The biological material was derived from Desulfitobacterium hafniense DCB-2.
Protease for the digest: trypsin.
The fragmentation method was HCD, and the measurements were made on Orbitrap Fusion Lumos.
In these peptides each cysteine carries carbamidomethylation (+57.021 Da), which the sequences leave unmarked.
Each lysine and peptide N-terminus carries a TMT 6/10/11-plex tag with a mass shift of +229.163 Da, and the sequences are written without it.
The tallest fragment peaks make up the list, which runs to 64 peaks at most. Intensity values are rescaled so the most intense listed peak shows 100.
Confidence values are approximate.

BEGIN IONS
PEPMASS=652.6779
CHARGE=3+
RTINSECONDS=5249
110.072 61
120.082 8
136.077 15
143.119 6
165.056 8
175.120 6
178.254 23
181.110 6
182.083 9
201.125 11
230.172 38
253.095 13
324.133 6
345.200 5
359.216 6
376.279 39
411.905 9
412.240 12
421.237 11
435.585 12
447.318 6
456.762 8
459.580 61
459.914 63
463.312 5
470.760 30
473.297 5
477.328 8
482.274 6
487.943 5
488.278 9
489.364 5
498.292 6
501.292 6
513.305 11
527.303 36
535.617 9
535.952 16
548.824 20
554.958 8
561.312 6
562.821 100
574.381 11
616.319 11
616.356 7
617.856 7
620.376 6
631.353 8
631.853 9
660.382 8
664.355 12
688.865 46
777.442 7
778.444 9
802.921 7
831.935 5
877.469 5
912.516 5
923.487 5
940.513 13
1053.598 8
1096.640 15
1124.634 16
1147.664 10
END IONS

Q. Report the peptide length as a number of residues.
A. 15 residues in total.

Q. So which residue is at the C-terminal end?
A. That is tyrosine (Y).

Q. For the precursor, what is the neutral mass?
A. 1955.012 Da, i.e. (m/z − 1.00728) × 3.

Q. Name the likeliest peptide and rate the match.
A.
1. ERPAQELAHDIDGLY - very strong, 99%

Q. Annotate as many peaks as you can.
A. b_8++ = 562.821; immonium H = 110.072; b_10++ = 688.865; intact tag = 230.172; b_7++ = 527.303; b_6++ = 470.760; b_8 = 1124.634; immonium Y = 136.077; a_8 = 1096.640; b_6 = 940.513; y_1 = 182.083; b_9++ isotope = 631.853; b_7 = 1053.598; b_9++ = 631.353; b_12++ = 802.921; AHD internal = 324.133; b_2-NH3 = 498.292; b_1 = 359.216; a_6 = 912.516; b_6-NH3 = 923.487

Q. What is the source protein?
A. Transcriptional regulator, TetR family (Dhaf_4242, B8FUH9), residues 147 to 161.